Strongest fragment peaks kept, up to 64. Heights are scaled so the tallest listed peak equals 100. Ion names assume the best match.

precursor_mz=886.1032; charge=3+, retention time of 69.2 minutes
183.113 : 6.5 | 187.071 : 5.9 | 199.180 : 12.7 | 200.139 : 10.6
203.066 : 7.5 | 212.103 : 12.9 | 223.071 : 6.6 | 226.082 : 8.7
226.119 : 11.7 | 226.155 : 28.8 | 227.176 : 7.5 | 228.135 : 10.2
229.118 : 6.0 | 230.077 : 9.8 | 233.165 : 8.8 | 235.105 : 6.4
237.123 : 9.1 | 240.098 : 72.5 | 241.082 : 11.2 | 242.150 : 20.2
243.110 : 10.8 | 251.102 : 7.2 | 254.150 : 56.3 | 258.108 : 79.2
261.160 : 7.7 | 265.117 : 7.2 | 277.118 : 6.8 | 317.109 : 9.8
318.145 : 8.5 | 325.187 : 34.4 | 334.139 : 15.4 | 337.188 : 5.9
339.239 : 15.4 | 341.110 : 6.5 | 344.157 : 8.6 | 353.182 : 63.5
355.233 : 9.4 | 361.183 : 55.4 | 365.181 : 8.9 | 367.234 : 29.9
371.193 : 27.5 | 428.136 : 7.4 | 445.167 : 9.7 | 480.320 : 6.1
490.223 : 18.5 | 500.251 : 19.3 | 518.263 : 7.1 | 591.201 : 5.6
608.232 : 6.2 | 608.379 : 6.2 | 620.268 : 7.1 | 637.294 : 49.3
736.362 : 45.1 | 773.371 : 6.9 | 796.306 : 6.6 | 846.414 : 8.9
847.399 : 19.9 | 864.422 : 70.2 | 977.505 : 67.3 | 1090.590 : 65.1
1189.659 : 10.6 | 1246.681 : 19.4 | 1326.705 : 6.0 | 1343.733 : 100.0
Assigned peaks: 361.18 y3, 490.22 y4, 637.29 y5, 736.36 y6, 864.42 y7, 977.51 y8, 1090.59 y9, 1189.66 y10, 1246.68 y11, 1343.73 y12, 258.11 b2, 371.19 b3, 518.26 b4, 344.16 y3-NH3, 620.27 y5-NH3, 846.41 y7-H2O, 847.40 y7-NH3, 1326.71 y12-NH3, 240.10 b2-H2O, 241.08 b2-NH3, 353.18 b3-H2O, 500.25 b4-H2O, 187.07 int(EG), 199.18 int(LI-CO), 200.14 int(QV-CO), 203.07 int(SD), 226.12 int(QP), 227.18 int(LI), 228.14 int(QV), 230.08 int(DN), 233.17 int(IF-CO), 237.12 int(TY-CO), 242.15 int(QI), 243.11 int(NQ), 251.10 int(YS), 254.15 int(PGV), 261.16 int(IF), 265.12 int(TY), 277.12 int(FE), 317.11 int(SDN), 334.14 int(FEG), 355.23 int(LIQ), 367.23 int(PGVL), 445.17 int(SDNQ), 480.32 int(PGVLI), 608.38 int(PGVLIQ)
Peptide: EQIFSTYSDNQPGVLIQVFEGER (very strong, 99%)
Mods: none; Chemical formula: C118H178N30O40; Calculated mass: 2655.2817 Da; Precursor error: +2.3 ppm; Intensity explained: 86%; Cleavages seen: 13 of 22

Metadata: Proteins were subjected to digestion with trypsin. Peptide fragmentation: HCD.